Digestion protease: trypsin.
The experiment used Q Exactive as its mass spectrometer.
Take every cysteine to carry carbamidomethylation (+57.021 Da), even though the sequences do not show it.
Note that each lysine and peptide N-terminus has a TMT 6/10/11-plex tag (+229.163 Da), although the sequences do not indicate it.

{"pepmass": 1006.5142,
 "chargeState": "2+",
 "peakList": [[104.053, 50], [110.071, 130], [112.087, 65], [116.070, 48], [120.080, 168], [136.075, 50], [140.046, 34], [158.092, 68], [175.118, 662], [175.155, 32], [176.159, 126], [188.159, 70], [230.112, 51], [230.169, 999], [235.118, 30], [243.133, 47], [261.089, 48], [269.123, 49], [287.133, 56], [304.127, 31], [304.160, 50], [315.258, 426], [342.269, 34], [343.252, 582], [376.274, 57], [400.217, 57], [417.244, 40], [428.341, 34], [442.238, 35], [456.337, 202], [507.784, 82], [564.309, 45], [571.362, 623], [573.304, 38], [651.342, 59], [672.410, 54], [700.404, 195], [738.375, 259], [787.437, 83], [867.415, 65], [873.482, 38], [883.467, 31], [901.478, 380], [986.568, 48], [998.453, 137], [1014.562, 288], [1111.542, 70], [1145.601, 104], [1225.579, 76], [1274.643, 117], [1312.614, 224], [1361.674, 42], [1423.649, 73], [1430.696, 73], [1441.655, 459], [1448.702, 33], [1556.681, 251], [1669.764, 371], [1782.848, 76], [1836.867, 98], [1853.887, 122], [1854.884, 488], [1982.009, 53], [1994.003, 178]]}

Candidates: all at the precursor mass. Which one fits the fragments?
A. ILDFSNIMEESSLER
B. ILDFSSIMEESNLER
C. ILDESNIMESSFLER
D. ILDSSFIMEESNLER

Final answer: C, ILDESNIMESSFLER. For the b and y ions, the match counts are 9 for A, 9 for B, 25 for C and 9 for D.

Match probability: 99%
Annotation: 104.053 = immonium M | 112.087 = immonium R-NH3 | 120.080 = immonium F | 158.092 = y(1)-NH3+ | 175.118 = y(1)+ | 230.169 = cleaved tag | 243.133 = int LE | 261.089 = int ME | 287.133 = y(2)-NH3+ | 304.160 = y(2)+ | 315.258 = a(1)+ | 343.252 = b(1)+ | 400.217 = y(3)-NH3+ | 417.244 = y(3)+ | 428.341 = a(2)+ | 456.337 = b(2)+ | 564.309 = y(4)+ | 571.362 = b(3)+ | 651.342 = y(5)+ | 672.410 = a(4)+ | 700.404 = b(4)+ | 738.375 = y(6)+ | 787.437 = b(5)+ | 867.415 = y(7)+ | 873.482 = a(6)+ | 883.467 = b(6)-H2O+ | 901.478 = b(6)+ | 986.568 = a(7)+ | 998.453 = y(8)+ | 1014.562 = b(7)+ | 1111.542 = y(9)+ | 1145.601 = b(8)+ | 1225.579 = y(10)+ | 1274.643 = b(9)+ | 1312.614 = y(11)+ | 1361.674 = b(10)+ | 1423.649 = y(12)-H2O+ | 1430.696 = b(11)-H2O+ | 1441.655 = y(12)+ | 1448.702 = b(11)+ | 1556.681 = y(13)+ | 1669.764 = y(14)+